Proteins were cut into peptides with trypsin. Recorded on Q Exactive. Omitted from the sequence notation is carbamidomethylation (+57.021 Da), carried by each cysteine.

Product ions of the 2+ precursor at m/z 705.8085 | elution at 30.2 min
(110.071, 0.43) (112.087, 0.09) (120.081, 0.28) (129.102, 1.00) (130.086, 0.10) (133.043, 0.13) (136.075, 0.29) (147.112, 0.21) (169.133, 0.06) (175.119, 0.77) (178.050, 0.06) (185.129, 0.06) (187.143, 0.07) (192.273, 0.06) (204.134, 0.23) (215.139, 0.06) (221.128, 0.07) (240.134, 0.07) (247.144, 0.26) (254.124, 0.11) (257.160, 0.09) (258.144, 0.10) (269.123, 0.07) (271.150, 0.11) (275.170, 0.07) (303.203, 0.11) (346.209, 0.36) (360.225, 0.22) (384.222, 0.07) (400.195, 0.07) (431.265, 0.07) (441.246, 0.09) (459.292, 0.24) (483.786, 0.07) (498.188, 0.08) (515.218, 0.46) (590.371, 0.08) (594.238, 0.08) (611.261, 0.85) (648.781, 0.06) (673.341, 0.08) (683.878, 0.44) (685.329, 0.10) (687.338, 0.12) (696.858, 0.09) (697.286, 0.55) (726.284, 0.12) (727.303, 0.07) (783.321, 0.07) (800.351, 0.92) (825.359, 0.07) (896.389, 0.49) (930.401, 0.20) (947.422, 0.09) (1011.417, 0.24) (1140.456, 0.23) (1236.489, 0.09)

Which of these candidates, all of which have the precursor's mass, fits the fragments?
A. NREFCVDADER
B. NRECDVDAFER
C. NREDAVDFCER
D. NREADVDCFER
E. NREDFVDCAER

C: NREDAVDFCER. b and y ions with a match: 7 for A, 7 for B, 15 for C, 12 for D and 9 for E.

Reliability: very strong
Ion assignments: [(112.09, "immonium R-NH3"), (120.08, "immonium F"), (133.04, "immonium C(cam)"), (175.12, "y1"), (254.12, "b2-NH3"), (271.15, "b2"), (400.20, "b3"), (498.19, "b4-NH3"), (515.22, "b4"), (594.24, "y4-NH3"), (611.26, "y4"), (648.78, "y10^2+"), (685.33, "b6"), (697.29, "precursor-NH3^2+"), (726.28, "y5"), (783.32, "b7-NH3"), (800.35, "b7"), (825.36, "y6"), (896.39, "y7"), (930.40, "b8-NH3"), (947.42, "b8"), (1011.42, "y8"), (1140.46, "y9"), (1236.49, "b10")]